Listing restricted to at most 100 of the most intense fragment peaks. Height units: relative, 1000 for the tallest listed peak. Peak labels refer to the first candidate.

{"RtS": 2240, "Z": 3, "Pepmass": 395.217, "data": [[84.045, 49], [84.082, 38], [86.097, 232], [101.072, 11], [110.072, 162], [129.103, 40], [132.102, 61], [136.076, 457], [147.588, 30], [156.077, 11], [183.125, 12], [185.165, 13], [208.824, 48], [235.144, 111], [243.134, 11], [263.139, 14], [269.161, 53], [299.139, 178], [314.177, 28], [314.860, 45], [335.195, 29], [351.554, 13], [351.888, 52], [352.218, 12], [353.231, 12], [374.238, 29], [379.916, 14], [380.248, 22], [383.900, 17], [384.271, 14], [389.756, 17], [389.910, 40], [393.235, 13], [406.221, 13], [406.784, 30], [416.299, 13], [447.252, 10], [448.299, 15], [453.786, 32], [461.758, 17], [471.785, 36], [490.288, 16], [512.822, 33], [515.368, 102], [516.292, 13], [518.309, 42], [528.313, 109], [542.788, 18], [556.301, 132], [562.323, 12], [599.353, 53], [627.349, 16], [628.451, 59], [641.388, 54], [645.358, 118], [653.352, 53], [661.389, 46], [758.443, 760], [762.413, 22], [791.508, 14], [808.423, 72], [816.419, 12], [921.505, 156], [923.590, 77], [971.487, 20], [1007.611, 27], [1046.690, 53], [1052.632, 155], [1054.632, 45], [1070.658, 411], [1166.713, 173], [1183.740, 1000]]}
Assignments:
86.097	L/I immonium
110.072	H immonium
132.102	y1
136.076	Y immonium
235.144	a2
263.139	b2
269.161	y2
353.231	int(PVR)
406.221	y3
490.288	int(PVRH)
516.292	int(YPVR)
542.788	y8^2
562.323	y4
627.349	int(PVRHH)
661.389	y5
758.443	y6
921.505	y7
Best candidate: VYYPVRHHL
Confidence: almost certain
Modifications: none; Formula: C57H82N16O12; Calculated monoisotopic mass: 1182.6298 Da; Explained intensity: 36%; Cleavages seen: 8 of 8; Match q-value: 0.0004; Species: Homo sapiens; Neutral mass: 1182.629 Da
Likely co-fragmented peptide: HRVYLVRKL/3 at m/z 395.25, with b3 393.235, y3 416.299, y4 515.368, b4 556.301, y5 628.451, y8 1046.690

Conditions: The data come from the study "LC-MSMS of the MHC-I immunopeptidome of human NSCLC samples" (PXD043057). Taxonomy: Homo sapiens. The workflow contained no protease digestion step. Analysis was carried out on orbitrap.